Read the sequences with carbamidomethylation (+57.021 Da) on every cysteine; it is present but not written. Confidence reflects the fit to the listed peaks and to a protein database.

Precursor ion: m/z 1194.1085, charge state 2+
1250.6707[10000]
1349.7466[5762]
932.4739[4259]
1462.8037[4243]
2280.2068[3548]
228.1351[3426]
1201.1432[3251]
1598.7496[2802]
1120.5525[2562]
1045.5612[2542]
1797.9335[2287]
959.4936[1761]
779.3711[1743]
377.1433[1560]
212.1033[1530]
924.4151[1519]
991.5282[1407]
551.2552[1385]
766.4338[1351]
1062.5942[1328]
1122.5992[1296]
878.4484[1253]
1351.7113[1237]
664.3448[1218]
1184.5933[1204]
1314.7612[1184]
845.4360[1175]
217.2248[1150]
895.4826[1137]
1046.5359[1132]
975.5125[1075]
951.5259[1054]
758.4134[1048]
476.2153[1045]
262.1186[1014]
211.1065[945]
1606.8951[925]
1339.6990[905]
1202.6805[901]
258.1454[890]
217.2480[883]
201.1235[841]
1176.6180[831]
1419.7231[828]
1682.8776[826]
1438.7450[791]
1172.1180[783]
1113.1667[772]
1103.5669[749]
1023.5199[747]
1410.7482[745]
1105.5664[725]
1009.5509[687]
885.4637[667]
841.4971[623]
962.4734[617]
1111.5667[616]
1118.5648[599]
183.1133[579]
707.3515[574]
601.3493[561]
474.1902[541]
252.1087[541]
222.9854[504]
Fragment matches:
| m/z | ion |
|---|---|
| 766.4338 | y6 |
| 895.4826 | y7 |
| 1122.5992 | y9 |
| 1250.6707 | y11 |
| 1349.7466 | y12 |
| 1462.8037 | y13 |
| 1682.8776 | y15 |
| 228.1351 | b2 |
| 258.1454 | y2-18 |
| 878.4484 | y7-17 |
| 991.5282 | y8-17 |
| 1105.5664 | y9-17 |
| 1176.6180 | y10-17 |
| 211.1065 | b2-17 |
| 1120.5525 | b10-17 |
| 377.1433 | internal-NFD |
Match: INFDNTGYIVGANIETYLLEK
Estimated confidence: 90%
Modified residues: none
Molecular formula: C109H167N25O35
Mass error: -1.3 ppm
Intensity explained: 40%
Cleavages seen: 8 of 20
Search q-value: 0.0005
Observed mass: 2386.202 Da
Stretches of unproven order: I1-N2, F3-T6, G7-Y8, G11-A12, N13-I14, T16-K21

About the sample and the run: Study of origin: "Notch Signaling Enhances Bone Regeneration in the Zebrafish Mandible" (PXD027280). The sample derives from Danio rerio. Experimental condition: material: regenerating mandible tissue. Cleaved with trypsin. Measurements were performed with Q Exactive HF as the instrument. Note that fragments of known charge are reported as if singly charged.